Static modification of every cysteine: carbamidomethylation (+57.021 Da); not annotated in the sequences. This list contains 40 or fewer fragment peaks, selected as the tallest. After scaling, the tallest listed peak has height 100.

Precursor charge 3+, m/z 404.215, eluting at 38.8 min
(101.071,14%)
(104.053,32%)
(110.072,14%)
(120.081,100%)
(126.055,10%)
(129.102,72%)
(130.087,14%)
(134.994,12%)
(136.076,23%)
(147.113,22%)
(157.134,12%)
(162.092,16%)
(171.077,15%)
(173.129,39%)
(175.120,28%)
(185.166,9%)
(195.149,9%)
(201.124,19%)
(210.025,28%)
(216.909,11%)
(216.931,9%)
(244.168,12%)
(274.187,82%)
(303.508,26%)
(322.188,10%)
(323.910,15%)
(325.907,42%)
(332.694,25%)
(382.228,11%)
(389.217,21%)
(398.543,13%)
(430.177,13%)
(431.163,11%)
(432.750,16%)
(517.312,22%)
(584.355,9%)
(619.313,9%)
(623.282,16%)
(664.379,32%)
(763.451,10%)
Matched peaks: 175.12 (y1 +R), 274.19 (y2 +V), 389.22 (y3 +D), 517.31 (y4 +K), 664.38 (y5 +F), 332.69 (y5^2), 763.45 (y6 +V), 382.23 (y6^2), 432.75 (y7^2 +T), 430.18 (b4-H2O), 431.16 (b4-NH3), 101.07 (a1), 398.54 (precursor-NH3^3), 173.13 (int. TV-CO), 201.12 (int. TV), 104.05 (immonium M), 120.08 (immonium F)
Proposed peptide: QSMTVFKDVR, probability 99%
Mods: none | Bond coverage: 7 of 9 | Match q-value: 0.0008 | Protein: Sugar ABC transporter substrate-binding protein (chvE, A0ABT6TLF7) | Position in protein: 294-303 | Order not shown by the fragments: Q1-M3

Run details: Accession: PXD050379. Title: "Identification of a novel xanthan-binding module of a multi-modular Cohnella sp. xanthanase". The analysed material came from Cohnella sp. Experimental condition: strain: 56 VKM B-36720; genome: JAZDQE000000000; material: culture supernatant (secretome); extract: in-gel tryptic digest. Digestion: trypsin. Fragment spectra were generated by HCD and measured on Q Exactive HF.